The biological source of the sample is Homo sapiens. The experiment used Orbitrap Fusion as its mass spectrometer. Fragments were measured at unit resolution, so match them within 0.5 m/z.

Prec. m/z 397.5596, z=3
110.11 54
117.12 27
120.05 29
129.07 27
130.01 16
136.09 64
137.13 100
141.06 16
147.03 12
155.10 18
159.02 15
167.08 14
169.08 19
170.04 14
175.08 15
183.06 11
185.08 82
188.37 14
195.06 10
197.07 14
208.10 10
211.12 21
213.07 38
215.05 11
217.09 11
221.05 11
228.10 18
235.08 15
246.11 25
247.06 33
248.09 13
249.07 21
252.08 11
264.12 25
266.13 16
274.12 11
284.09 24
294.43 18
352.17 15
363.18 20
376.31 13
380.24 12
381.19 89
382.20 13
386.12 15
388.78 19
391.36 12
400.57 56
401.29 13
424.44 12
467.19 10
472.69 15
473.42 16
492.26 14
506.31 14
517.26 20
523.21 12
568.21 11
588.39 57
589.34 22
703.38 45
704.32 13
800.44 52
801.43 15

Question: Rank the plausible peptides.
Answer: VQYPDAK[+8.0142]PVR[+10.0083] (0.99)

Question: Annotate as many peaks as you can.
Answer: 185.08 -> y1, 284.09 -> y2, 381.19 -> y3, 517.26 -> y4, 588.39 -> y5, 703.38 -> y6, 352.17 -> y6++, 800.44 -> y7, 400.57 -> y7++, 228.10 -> b2, 167.08 -> y1-H2O, 266.13 -> y2-H2O, 363.18 -> a3 or y3-H2O, 136.09 -> Y immonium, 382.20 -> y3 13C, 589.34 -> y5 13C, 704.32 -> y6 13C, 801.43 -> y7 13C

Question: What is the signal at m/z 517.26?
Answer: The identity of the m/z 517.26 peak is y4: the last 4 residues (KPVR), charge 1+.